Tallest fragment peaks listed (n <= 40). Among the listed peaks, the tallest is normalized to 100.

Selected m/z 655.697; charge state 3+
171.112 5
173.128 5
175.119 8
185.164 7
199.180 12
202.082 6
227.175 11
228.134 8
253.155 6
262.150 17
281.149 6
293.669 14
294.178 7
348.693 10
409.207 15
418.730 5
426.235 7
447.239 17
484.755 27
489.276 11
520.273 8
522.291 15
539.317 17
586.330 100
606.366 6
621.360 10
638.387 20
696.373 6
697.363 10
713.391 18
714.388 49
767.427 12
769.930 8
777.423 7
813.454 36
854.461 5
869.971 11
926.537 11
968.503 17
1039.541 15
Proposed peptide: SNRVVRTLQNTPSLHSR - 0.90
Molecular formula: C81H141N31O26
Organism: Homo sapiens
Neutral mass: 1964.069 Da
Residues whose order the peaks leave open: S1-N2, R3-T7, Q9-T11, P12-H15
Matched peaks:
171.112 5 ?
173.128 5 ?
175.119 8 y1
185.164 7 ?
199.180 12 ?
202.082 6 b2
227.175 11 ?
228.134 8 ?
253.155 6 ?
262.150 17 y2
281.149 6 ?
293.669 14 ?
294.178 7 ?
348.693 10 y6++
409.207 15 ?
418.730 5 ?
426.235 7 ?
447.239 17 y8-H2O++
484.755 27 ?
489.276 11 ?
520.273 8 y9++
522.291 15 ?
539.317 17 ?
586.330 100 ?
606.366 6 ?
621.360 10 ?
638.387 20 ?
696.373 6 y6
697.363 10 ?
713.391 18 ?
714.388 49 ?
767.427 12 ?
769.930 8 ?
777.423 7 ?
813.454 36 b7
854.461 5 ?
869.971 11 ?
926.537 11 b8
968.503 17 ?
1039.541 15 y9

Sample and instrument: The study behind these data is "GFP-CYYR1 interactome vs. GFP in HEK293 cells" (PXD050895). The sample analysed here came from Homo sapiens. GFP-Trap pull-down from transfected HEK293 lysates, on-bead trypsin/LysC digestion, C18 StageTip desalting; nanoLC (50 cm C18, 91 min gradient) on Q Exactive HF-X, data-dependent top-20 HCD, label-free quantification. Conditions of this sample: strain: HEK293; material: cell lysate; extract: GFP-Trap affinity pull-down. Digestion: trypsin. Fragmentation by HCD; spectra measured on Q Exactive HF-X.